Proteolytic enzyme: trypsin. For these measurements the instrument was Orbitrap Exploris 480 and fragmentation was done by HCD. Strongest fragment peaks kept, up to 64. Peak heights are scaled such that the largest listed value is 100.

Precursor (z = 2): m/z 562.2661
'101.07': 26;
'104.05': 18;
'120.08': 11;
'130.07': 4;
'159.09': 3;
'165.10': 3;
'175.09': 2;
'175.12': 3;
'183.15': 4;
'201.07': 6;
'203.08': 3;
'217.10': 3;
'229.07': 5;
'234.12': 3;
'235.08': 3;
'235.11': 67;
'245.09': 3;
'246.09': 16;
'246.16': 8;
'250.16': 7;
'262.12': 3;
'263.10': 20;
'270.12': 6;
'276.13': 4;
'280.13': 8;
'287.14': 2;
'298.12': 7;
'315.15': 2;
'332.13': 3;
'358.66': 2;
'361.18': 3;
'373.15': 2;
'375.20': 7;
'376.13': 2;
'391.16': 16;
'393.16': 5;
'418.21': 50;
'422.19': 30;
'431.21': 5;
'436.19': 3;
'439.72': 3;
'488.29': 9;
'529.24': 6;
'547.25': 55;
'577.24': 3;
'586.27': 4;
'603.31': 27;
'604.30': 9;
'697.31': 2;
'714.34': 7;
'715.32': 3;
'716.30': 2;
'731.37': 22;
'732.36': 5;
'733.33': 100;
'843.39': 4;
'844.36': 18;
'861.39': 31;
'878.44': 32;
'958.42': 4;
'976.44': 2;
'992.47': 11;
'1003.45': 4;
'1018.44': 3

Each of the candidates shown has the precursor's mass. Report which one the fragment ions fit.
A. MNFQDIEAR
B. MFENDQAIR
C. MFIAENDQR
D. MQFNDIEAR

Result: A, MNFQDIEAR.

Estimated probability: 99%
Annotation:
ion	m/z
y(1)	175.12
y(2)	246.16
y(3)	375.20
y(4)	488.29
y(5)	603.31
y(6)	731.37
y(7)	878.44
y(7)²⁺	439.72
y(8)	992.47
b(2)	246.09
b(3)	393.16
y(6)-NH3	714.34
y(7)-NH3²⁺	431.21
b(2)-NH3	229.07
b(3)-NH3	376.13
int FQD	391.16
imm. Q	101.07
imm. M	104.05
imm. F	120.08